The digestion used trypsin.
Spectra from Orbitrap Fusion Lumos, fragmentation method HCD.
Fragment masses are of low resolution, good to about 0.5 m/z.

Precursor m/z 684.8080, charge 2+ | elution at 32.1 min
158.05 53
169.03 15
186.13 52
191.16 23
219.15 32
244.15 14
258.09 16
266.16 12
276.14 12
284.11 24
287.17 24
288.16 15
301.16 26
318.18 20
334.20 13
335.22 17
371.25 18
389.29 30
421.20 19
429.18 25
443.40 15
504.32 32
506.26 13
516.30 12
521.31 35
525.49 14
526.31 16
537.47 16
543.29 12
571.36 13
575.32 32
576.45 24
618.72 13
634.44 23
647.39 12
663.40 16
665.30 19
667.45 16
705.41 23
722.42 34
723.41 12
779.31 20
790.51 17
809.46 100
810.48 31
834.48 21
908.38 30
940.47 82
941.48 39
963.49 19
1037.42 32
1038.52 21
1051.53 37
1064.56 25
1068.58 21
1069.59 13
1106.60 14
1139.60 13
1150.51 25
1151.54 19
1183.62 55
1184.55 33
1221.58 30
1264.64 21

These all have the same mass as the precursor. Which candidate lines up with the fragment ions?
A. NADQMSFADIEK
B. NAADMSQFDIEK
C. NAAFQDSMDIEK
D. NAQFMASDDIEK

It is A, NADQMSFADIEK. Matches among the b and y ions: 13 for A, 6 for B, 7 for C and 7 for D.

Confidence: 0.99
Peak annotations:
| m/z | ion |
|---|---|
| 809.46 | y7 |
| 940.47 | y8 |
| 1183.62 | y10 |
| 158.05 | a2 |
| 186.13 | b2 |
| 941.48 | y8 isotope |
| 1051.53 | y9-NH3 |
| 722.42 | y6 |
| 1184.55 | y10 isotope |
| 504.32 | y4 |
| 575.32 | y5 |
| 810.48 | y7 isotope |
| 389.29 | y3 |
| 301.16 | b3 |
| 429.18 | b4 |
| 284.11 | b3-NH3 |
| 705.41 | y6-NH3 |
| 1068.58 | y9 |
| 963.49 | b9-NH3 |
| 371.25 | y3-H2O |
| 169.03 | b2-NH3 |
| 1069.59 | y9 isotope |
| 647.39 | b6 |
| 723.41 | y6 isotope |
| 276.14 | y2 |
| 543.29 | b5-NH3 |